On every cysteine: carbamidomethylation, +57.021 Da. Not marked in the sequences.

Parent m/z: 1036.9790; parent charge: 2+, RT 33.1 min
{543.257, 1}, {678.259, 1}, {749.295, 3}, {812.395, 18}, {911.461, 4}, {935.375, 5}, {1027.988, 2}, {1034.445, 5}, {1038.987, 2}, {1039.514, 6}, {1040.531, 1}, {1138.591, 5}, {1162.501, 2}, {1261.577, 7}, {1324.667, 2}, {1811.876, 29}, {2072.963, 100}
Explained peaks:
y5	543.257
y8	812.395
y9	911.461
y10	1039.514
y11	1138.591
y12	1324.667
y17	1811.876
b6	678.259
b7	749.295
b8	935.375
b9	1034.445
b10	1162.501
b11	1261.577
p-H2O^2	1027.988
p	2072.963
Interpretation: TCPFGDAWVQVPTATNTAH
Est. probability: 90%
Other candidates: none in contention
Modifications: only the fixed ones; Error: +0.6 ppm; Matched intensity: 99%; Neutral mass: 2071.943 Da; Peptide ends: one end was not made by the enzyme

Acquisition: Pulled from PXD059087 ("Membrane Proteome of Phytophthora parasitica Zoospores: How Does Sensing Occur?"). Taxonomy: Phytophthora nicotianae. Sample details: material: zoospore flagella membrane fraction; time: zoospore stage; medium: V8 liquid medium, then 2% water agar for 7 days, zoospores released in water; extract: membrane-enriched (Mem-PER), SDS-PAGE gel band in-gel tryptic digest. The sample was digested using trypsin. The peptides were measured on timsTOF Pro.